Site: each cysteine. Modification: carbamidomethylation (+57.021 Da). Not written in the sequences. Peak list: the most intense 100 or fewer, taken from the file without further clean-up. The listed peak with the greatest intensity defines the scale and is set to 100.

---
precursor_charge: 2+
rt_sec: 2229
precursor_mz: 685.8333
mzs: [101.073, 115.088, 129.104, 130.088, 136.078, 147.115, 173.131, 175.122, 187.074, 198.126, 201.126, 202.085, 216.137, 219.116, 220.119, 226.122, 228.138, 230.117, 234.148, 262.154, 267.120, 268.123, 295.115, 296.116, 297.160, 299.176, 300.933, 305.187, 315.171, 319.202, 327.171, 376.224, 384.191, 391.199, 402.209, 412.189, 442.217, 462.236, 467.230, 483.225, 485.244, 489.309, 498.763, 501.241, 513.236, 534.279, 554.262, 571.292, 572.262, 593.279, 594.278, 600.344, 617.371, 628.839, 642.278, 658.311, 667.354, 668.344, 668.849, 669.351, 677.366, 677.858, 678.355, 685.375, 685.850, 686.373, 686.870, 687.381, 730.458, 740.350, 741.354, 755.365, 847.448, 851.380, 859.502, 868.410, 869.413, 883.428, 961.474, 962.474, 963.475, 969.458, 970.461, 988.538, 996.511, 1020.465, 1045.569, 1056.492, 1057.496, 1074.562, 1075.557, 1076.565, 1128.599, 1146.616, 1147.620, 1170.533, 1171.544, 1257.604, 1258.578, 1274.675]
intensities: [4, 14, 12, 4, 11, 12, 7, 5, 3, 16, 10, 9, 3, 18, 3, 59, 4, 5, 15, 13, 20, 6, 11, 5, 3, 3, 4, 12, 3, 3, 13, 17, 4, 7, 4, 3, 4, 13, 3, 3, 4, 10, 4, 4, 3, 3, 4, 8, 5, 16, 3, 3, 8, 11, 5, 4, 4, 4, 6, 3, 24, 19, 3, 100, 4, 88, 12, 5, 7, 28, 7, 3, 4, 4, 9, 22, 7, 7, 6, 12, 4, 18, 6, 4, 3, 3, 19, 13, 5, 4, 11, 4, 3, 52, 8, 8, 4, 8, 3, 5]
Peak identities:
  175.122 y1 +R
  262.154 y2 +S
  391.199 y3 +E
  462.236 y4 +A
  593.279 y5 +M
  740.350 y6 +F
  868.410 y7 +Q
  969.458 y8 +T
  1056.492 y9 +S
  1170.533 y10 +N
  201.126 b2 +LS
  315.171 b3 +N
  851.380 y7-NH3
  297.160 b3-H2O
  384.191 b4-H2O
  485.244 b5-H2O
  173.131 a2
  101.073 imm Q
  594.278 y5 iso1
  741.354 y6 iso1
  869.413 y7 iso1
  970.461 y8 iso1
  1057.496 y9 iso1
  1171.544 y10 iso1
Leading candidate: LSNSTQFMAESR
P(correct): 99%
Modified residues: none
Theoretical neutral mass: 1369.6296 Da
Error: +16.4 ppm
Intensity explained: 21%
Measured neutral mass: 1369.652 Da

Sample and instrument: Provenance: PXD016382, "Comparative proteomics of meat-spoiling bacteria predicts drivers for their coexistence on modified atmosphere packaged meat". Sample conditions: material: bacterial cells; medium: meat simulation medium; time: exponential growth phase. Proteins were proteolysed with trypsin. Fragmentation was carried out by HCD, with Q Exactive HF-X as the instrument.